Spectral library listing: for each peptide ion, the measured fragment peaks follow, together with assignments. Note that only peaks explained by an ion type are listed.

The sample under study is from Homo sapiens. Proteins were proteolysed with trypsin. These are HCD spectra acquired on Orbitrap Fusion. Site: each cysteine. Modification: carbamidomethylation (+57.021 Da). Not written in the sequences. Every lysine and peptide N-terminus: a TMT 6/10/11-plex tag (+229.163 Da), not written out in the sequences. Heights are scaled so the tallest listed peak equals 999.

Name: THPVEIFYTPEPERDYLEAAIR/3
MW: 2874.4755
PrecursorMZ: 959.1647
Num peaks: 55
120.080 137 Imm-F
136.075 177 Imm-Y
158.092 95 y1-NH3
169.133 214 int PV-CO
175.119 999 y1
197.128 220 int PV
199.107 118 int TP
227.102 113 int PE
230.170 843 intact tag
235.119 168 int HP
271.176 131 y2-NH3
288.203 81 y2
303.222 258 a1
326.170 470 int PVE
331.217 890 b1
332.702 97 b4++
397.223 692 b5++
430.276 509 y4
439.255 181 int PVEI
440.280 466 a2
450.266 157 b2-H2O
453.765 339 b6++
468.275 862 b2
527.295 100 b7++
553.801 124 y9++
559.324 71 y5
586.324 65 int PVEIF
658.333 68 y11-NH3++
664.397 123 b4
666.847 335 y11++
765.442 63 a5
779.895 115 y13++
793.439 324 b5
830.416 67 y14++
835.466 516 y7
906.523 164 b6
911.954 58 y15++
950.490 150 y8
985.490 132 y16++
1021.012 72 b15++
1042.028 204 y17++
1053.586 143 b7
1089.578 66 y9-NH3
1156.087 80 y19++
1204.605 812 y20++
1216.644 81 b8
1264.634 63 y21-NH3++
1273.133 156 y21++
1273.644 270 y21++ isotope
1315.663 274 y11-NH3
1351.193 95 b21++
1541.750 355 y13-NH3
1558.786 71 y13
1805.864 92 y15-NH3
1952.950 80 y16-NH3
Match confidence: high, 99%

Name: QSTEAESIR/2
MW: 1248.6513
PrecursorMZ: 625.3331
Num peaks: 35
157.108 35 y1-H2O
158.092 199 y1-NH3
173.128 151 int SI-CO
175.119 999 y1
201.087 71 int EA
201.123 90 int SI
217.082 29 int ES
230.170 715 intact tag
231.098 31 int TE
270.108 42 int AES-H2O
271.176 110 y2-NH3
288.121 37 int AES
288.202 79 y2
318.128 31 int STE
330.234 246 a1
358.229 253 b1
375.235 327 y3
445.259 95 b2
504.277 32 y4
518.310 31 a3
528.297 33 b3-H2O
546.308 101 b3
558.293 33 y5-NH3
575.316 352 y5
616.325 144 precursor-H2O++
647.356 85 a4
657.339 40 b4-H2O
675.351 454 b4
746.389 322 b5
805.407 110 y7
847.434 91 a6
875.429 472 b6
892.437 313 y8
944.458 191 b7-H2O
962.463 348 b7
Match confidence: high, 99%

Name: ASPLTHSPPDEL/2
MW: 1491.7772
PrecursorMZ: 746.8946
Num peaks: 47
157.096 147 int SP-CO
167.118 27 int PP-CO
185.091 156 int SP
195.113 39 int PP
207.087 30 int HS-H2O
213.086 181 int PD
217.081 32 int DE-CO
225.097 62 int HS
230.170 545 intact tag
239.115 24 int TH
243.133 78 y2-H2O
245.077 86 int DE
273.211 72 a1
301.207 148 b1
310.139 179 int PPD
322.148 29 int HSP
342.129 212 int PDE
360.244 56 a2
370.228 35 b2-H2O
376.170 24 y3
388.238 344 b2
397.170 30 int SPPD
409.738 48 b6-H2O++
418.745 75 b6++
439.183 176 int PPDE
453.254 123 b7-H2O++
455.212 47 y4-H2O
462.259 117 b7++
473.222 311 y4
501.781 33 b8-H2O++
510.786 95 b8++
536.282 41 int PLTHS
552.266 38 y5-H2O
570.276 999 y5
570.379 124 a4
598.375 340 b4
607.821 42 b10-H2O++
657.310 35 y6
671.428 155 a5
681.415 181 b5-H2O
699.422 617 b5
808.484 205 a6
818.474 93 b6-H2O
836.479 297 b6
895.523 170 a7
905.502 55 b7-H2O
923.513 176 b7
Match confidence: high, 99%